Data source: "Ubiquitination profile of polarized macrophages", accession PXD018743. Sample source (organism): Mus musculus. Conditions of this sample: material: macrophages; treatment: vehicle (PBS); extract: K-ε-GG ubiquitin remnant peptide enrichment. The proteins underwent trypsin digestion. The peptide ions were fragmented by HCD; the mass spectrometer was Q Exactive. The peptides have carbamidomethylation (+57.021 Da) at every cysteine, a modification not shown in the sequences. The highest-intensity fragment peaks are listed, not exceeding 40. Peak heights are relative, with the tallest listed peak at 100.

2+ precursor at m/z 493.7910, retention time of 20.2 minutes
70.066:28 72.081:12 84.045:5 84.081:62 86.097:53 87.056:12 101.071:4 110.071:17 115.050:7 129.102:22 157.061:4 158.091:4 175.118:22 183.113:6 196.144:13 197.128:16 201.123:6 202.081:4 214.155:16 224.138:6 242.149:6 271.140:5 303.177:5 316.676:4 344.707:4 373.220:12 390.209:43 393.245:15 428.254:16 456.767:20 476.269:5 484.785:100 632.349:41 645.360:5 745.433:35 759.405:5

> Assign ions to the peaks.
175.12 y1, 303.18 y2, 390.21 y3, 632.35 y4, 316.68 y4²⁺, 745.43 y5, 373.22 y5²⁺, 242.15 b2, 158.09 y1-NH3, 224.14 b2-H2O, 101.07 a1, 214.16 a2, 484.79 parent-H2O²⁺, 84.05 imm Q-NH3, 86.10 imm L/I

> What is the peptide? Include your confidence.
QLIK[GG]SQR
P(correct): 99%

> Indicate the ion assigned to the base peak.
m/z 484.785 is identified as parent-H2O²⁺, representing the whole peptide after loss of water.

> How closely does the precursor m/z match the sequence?
The deviation from the calculated m/z of 493.7907 is +0.6 ppm.

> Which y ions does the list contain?
y1, y2, y3, y4 and y5.